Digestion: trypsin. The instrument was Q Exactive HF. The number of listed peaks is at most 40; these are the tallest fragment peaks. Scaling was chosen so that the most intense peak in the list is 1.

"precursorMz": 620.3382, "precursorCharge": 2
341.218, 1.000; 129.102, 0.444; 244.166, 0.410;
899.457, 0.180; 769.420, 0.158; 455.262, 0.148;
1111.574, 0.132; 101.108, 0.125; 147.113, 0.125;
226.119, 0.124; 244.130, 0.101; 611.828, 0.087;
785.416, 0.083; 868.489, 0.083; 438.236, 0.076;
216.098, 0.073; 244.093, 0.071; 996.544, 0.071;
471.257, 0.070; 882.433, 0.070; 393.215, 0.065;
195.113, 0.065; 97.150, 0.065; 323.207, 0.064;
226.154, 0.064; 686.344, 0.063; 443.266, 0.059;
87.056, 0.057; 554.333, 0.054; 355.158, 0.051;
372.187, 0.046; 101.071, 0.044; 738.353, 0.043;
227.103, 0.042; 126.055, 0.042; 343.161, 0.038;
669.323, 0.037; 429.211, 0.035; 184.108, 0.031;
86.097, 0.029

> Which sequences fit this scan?
KDQVSQVNPPK (prob. 0.99)

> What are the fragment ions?
147.113: y1 | 244.166: y2 | 341.218: y3 | 455.262: y4 | 554.333: y5 | 769.420: y7 | 868.489: y8 | 996.544: y9 | 1111.574: y10 | 244.130: b2 | 372.187: b3 | 471.257: b4 | 686.344: b6 | 785.416: b7 | 393.215: b7++ | 899.457: b8 | 129.102: y1-H2O | 226.154: y2-H2O | 323.207: y3-H2O | 438.236: y4-NH3 | 226.119: b2-H2O | 227.103: b2-NH3 | 355.158: b3-NH3 | 669.323: b6-NH3 | 882.433: b8-NH3 | 101.108: a1 | 611.828: precursor-NH3++ | 195.113: int(PP) | 216.098: int(SQ) | 244.093: int(DQ) | 343.161: int(DQV) | 429.211: int(SQVN) | 87.056: Imm-N | 101.071: Imm-Q

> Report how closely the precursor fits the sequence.
0.0 ppm, based on a calculated m/z of 620.3382.